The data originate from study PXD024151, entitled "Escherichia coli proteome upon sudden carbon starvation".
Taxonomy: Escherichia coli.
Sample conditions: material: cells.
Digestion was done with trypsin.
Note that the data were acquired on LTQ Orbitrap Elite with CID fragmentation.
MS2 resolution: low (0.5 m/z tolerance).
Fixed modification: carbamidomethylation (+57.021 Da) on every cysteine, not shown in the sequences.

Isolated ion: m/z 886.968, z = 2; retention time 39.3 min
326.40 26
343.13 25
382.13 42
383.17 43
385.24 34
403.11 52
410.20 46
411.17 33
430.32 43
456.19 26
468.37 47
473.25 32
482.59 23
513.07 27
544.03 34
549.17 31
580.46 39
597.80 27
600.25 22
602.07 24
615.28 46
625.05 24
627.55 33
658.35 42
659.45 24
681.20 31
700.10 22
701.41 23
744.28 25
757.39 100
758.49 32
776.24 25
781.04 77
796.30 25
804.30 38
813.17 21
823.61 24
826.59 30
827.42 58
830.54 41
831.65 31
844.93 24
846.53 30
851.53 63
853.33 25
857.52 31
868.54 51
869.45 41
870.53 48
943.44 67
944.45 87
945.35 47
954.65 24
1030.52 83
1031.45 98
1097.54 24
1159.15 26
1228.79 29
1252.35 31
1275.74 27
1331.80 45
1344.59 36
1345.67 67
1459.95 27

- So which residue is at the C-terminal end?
  Arginine [R].

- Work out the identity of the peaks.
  [(430.32, "y4"), (615.28, "b6"), (658.35, "y6"), (757.39, "y7"), (758.49, "y7 M+1"), (781.04, "y15^2+"), (830.54, "y16^2+ or b8"), (943.44, "y9"), (1030.52, "y10"), (1097.54, "b11-H2O")]

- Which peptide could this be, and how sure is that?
    IVTEGDKSSVVNNPTGR (firm)

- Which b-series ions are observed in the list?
  b6.

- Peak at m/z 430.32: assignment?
  The peak at m/z 430.32 is the ion y4, which here means the last 4 residues (PTGR), charge 1+.

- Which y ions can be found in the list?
  y4, y6, y7, y9, y10 and y15.

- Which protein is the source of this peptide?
  Stationary-phase-induced ribosome-associated protein (sra, P68193), residues 23 to 39.